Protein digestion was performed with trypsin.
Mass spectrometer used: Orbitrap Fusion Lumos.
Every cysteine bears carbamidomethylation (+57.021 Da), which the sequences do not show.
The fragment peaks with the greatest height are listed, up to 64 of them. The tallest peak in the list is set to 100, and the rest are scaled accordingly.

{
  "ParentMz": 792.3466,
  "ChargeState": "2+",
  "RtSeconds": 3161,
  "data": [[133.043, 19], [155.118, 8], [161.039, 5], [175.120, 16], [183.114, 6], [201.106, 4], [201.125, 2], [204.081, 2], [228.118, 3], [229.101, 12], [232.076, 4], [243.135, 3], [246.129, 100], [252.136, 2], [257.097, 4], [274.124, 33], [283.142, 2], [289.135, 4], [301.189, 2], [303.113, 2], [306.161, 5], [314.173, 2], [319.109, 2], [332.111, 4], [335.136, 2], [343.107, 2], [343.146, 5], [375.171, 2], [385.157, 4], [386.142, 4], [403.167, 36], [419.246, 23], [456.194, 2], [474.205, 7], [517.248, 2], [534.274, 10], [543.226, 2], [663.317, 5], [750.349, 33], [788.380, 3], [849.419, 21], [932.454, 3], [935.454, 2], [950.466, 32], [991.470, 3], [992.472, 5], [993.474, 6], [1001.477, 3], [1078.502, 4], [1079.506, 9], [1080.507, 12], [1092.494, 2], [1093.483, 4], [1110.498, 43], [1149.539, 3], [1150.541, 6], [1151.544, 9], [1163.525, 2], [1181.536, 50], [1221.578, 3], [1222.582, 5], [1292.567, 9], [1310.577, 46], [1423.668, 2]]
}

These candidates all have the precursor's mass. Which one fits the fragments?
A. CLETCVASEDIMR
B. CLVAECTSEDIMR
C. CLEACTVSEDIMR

Answer: C (CLEACTVSEDIMR). Match counts for b and y ions: 11 for A, 9 for B and 15 for C.

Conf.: 99%
Peak labels: 246.129 is a2; 1181.536 is y10; 1310.577 is y11; 1110.498 is y9; 403.167 is b3; 274.124 is b2; 750.349 is y6; 950.466 is y8; 419.246 is y3; 849.419 is y7; 133.043 is a1; 175.120 is y1; 534.274 is y4; 1292.567 is y11-H2O; 474.205 is b4; 183.114 is internal TV-H2O; 306.161 is y2; 663.317 is y5; 232.076 is internal AC; 332.111 is internal SED; 289.135 is y2-NH3; 385.157 is b3-H2O; 243.135 is internal LE; 932.454 is y8-H2O; 1092.494 is y9-H2O; 204.081 is internal AC-CO; 456.194 is b4-H2O; 201.125 is internal TV; 517.248 is y4-NH3; 375.171 is a3; 1423.668 is y12; 314.173 is internal LEA; 1163.525 is y10-H2O